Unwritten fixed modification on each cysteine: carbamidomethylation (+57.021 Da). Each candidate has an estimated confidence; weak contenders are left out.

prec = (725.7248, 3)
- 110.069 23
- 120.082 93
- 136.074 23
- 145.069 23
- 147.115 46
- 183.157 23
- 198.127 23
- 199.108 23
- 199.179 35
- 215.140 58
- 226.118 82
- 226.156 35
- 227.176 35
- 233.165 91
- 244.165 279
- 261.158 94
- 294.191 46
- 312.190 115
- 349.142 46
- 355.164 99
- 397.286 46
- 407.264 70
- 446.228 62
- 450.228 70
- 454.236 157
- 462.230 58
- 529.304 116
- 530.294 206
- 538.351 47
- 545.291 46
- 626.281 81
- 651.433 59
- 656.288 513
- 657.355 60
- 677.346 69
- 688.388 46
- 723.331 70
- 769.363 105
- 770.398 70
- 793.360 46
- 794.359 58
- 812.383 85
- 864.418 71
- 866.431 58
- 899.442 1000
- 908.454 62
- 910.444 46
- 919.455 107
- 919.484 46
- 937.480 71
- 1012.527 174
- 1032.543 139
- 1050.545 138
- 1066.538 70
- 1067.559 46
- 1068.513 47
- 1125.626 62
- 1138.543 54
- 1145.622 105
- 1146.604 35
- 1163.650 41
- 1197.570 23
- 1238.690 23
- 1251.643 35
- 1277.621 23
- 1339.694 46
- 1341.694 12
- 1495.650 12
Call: LFDSYPITLIIPQEVSDPK
Posterior probability: 99%
Mods: none; Chemical formula: C102H159N21O31; Theoretical neutral mass: 2174.1511 Da; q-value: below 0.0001; Order not shown by the fragments: L1-F2, D3-Y5, I7-T8, P12-E14, S16-D17
Marked peaks: y1 = 147.115; y2 = 244.165; y4 = 446.228; y5 = 545.291; y8 = 899.442; y8^2 = 450.228; y9 = 1012.527; y10 = 1125.626; y11 = 1238.690; b2 = 261.158; b5 = 626.281; b6 = 723.331; b8 = 937.480; b9 = 1050.545; b10 = 1163.650; y2-18 = 226.156; b8-18 = 919.455; b9-18 = 1032.543; b10-18 = 1145.622; a2 = 233.165; internal LI-28 = 199.179; internal IT = 215.140; internal PQ = 226.118; internal LI = 227.176; internal PIT = 312.190; internal PQEVSD = 656.288; F immonium = 120.082; Y immonium = 136.074

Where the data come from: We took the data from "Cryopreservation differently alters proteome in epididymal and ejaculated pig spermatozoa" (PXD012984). The sample is from Sus scrofa domesticus. The study compares the proteome of fresh and frozen-thawed boar spermatozoa taken from the cauda epididymis and from the ejaculate of the same boars, which differ in how well they survive freezing. Four sperm sources (fresh and frozen-thawed, epididymal and ejaculated) were quantified by SWATH with three technical replicates each. Conditions of this sample: material: spermatozoa. The digesting enzyme was trypsin. Mass spectrometer used: TripleTOF 5600.